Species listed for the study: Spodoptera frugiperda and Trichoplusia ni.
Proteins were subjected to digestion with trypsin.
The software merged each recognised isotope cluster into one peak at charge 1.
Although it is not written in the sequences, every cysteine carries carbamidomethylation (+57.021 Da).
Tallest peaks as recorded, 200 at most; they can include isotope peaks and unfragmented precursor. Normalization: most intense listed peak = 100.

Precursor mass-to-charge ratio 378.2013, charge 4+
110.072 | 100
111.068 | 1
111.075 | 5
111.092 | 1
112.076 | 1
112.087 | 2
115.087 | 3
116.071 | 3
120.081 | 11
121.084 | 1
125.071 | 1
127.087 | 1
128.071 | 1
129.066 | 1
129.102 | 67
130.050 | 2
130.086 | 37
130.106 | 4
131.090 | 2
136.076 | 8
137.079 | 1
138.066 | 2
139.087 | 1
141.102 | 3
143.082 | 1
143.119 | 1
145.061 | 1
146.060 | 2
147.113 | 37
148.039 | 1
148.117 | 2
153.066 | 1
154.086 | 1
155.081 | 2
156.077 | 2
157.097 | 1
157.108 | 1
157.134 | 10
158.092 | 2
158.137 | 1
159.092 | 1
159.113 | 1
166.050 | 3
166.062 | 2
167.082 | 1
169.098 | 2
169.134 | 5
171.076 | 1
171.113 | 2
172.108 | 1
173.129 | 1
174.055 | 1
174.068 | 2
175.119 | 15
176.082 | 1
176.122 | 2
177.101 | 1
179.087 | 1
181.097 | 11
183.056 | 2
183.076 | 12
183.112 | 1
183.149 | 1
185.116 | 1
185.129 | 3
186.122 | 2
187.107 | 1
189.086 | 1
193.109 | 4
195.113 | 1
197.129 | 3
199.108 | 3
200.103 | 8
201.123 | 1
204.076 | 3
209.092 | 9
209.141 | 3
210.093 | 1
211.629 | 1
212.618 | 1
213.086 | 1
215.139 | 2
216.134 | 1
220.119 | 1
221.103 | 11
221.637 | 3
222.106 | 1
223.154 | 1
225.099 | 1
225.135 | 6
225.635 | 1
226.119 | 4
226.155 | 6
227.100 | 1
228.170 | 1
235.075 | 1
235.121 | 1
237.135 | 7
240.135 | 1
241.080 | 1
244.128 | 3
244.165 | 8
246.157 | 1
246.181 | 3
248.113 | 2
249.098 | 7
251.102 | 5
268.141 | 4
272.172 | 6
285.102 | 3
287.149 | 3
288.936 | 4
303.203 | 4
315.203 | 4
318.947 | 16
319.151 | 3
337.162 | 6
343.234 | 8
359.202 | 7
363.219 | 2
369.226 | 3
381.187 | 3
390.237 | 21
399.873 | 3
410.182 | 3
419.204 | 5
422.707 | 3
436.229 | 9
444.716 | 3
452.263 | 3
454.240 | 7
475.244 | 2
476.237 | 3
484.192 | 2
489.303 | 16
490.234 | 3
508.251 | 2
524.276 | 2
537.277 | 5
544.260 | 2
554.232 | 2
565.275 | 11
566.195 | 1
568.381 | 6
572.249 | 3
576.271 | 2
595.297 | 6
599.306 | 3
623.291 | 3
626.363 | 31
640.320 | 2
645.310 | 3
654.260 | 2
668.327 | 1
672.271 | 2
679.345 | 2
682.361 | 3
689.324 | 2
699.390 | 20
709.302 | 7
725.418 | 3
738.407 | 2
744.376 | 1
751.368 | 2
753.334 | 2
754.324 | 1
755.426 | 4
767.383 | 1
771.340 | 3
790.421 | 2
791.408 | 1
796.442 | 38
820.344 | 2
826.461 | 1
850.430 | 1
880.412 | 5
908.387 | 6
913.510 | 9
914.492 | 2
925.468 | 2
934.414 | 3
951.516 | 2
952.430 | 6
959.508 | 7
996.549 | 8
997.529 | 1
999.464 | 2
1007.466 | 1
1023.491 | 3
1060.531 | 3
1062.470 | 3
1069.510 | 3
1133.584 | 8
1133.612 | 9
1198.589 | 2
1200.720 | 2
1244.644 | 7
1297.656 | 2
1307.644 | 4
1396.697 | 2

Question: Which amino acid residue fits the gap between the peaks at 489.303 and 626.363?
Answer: A residue mass of 137.059, that of histidine (H), matches the observed gap of 137.060.

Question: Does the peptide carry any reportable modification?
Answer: Yes. Modification(s): oxidation on M5.

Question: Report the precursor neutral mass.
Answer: It comes to 1508.776 Da, via (m/z − 1.00728) × 4.

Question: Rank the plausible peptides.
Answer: {"IAQHM[+15.9949]STVHVSGVK": "firm, 99%"}

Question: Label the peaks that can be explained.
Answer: 110.072 -> immonium H, 111.075 -> immonium H 13C, 129.102 -> y1-H2O, 130.086 -> y1-NH3, 130.106 -> y1-H2O 13C, 131.090 -> y1-NH3 13C, 147.113 -> y1, 148.117 -> y1 13C, 157.134 -> a2, 158.137 -> a2 13C, 185.129 -> b2, 187.107 -> y4-NH3^2, 226.119 -> VSG-H2O internal, 228.170 -> y2-H2O, 244.128 -> VSG internal, 246.181 -> y2, 303.203 -> y3, 337.162 -> AQH internal, 363.219 -> y7^2, 381.187 -> HVSG internal, 390.237 -> y4, 399.873 -> y11^3, 489.303 -> y5, 595.297 -> b11-H2O^2, 599.306 -> y11^2, 626.363 -> y6, 913.510 -> y9, 996.549 -> y10-CH4SO, 1133.612 -> y11-CH4SO, 1307.644 -> y12-H2O, 1396.697 -> y13